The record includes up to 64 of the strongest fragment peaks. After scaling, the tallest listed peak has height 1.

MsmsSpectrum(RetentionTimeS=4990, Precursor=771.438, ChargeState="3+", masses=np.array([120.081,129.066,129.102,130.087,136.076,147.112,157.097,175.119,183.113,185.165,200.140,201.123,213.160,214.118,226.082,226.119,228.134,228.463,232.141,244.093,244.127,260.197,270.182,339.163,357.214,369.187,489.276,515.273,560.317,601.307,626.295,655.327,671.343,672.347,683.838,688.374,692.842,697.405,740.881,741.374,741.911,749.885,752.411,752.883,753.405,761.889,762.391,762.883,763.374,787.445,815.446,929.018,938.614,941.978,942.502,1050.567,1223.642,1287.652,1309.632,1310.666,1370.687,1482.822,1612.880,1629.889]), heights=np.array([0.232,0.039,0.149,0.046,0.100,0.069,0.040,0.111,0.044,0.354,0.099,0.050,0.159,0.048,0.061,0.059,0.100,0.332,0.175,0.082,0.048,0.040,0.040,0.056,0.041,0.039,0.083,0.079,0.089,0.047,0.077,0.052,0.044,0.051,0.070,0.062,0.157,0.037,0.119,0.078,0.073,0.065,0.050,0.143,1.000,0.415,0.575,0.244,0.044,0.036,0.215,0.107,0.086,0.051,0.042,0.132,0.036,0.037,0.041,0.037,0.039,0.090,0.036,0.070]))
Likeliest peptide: LVGSVNLFSDENVPRLVNVLK
Confidence in the match: good
PTMs: none
Bond coverage: 9 of 20
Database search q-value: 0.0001
Species: Homo sapiens
Precursor neutral mass: 2311.292 Da
Peak identities: 147.112 -> y1, 260.197 -> y2, 938.614 -> y8, 1482.822 -> y13, 741.911 -> y13^2+, 1629.889 -> y14, 815.446 -> y14^2+, 929.018 -> y16^2+, 1050.567 -> y19^2+, 213.160 -> b2, 270.182 -> b3, 357.214 -> b4, 129.102 -> y1-18, 130.087 -> y1-17, 1612.880 -> y14-17, 185.165 -> a2, 226.119 -> VGS-18 internal, 244.127 -> VGS internal, 120.081 -> F immonium

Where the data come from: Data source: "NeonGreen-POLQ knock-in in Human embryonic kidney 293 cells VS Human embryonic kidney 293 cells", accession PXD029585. The sample was prepared from Homo sapiens. Recorded for this sample: strain: HEK-293T; material: nuclear extract; extract: mNeonGreen-Trap immunoprecipitation. The protein sample was treated with trypsin for digestion. Note that the data were acquired on Orbitrap Exploris 480 with HCD fragmentation.